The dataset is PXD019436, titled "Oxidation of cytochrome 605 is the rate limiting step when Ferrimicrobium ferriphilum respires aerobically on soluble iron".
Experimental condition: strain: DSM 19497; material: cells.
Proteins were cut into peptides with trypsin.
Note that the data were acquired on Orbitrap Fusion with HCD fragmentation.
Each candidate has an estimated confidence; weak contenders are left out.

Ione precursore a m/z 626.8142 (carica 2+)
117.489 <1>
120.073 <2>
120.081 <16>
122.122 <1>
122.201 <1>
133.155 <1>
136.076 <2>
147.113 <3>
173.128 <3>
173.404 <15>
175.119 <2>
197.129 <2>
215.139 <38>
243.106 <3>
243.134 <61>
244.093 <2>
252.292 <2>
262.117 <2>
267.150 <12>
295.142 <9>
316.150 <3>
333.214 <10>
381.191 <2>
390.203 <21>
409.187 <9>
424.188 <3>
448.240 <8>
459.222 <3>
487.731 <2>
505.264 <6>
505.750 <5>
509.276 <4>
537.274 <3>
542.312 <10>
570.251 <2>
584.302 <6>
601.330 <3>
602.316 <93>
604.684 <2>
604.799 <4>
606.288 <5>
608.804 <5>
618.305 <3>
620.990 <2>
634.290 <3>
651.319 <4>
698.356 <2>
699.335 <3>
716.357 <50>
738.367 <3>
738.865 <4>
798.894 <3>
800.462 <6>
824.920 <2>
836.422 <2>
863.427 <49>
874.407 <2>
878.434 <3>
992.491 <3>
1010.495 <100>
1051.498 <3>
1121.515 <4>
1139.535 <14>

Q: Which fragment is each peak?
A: y9 1010.50; y6 602.32; b2 243.13; y7 716.36; y8 863.43; a2 215.14; b3 390.20; imm(F) 120.08; y10 1139.54; internal FF-CO 267.15; y3 333.21; internal FFN 409.19; internal FF 295.14; y4 448.24; y5 505.26; y6-H2O 584.30; y9++ 505.75; b5 651.32; a4 509.28; y7-NH3 699.34; b5-NH3 634.29; prec-NH3++ 618.31; b4 537.27; y9-H2O 992.49; y1 147.11; internal EFF 424.19; internal FN 262.12

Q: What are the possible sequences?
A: LEFFNPGN(+0.98)SVK (near certain)

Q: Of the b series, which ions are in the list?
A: b2, b3, b4 and b5.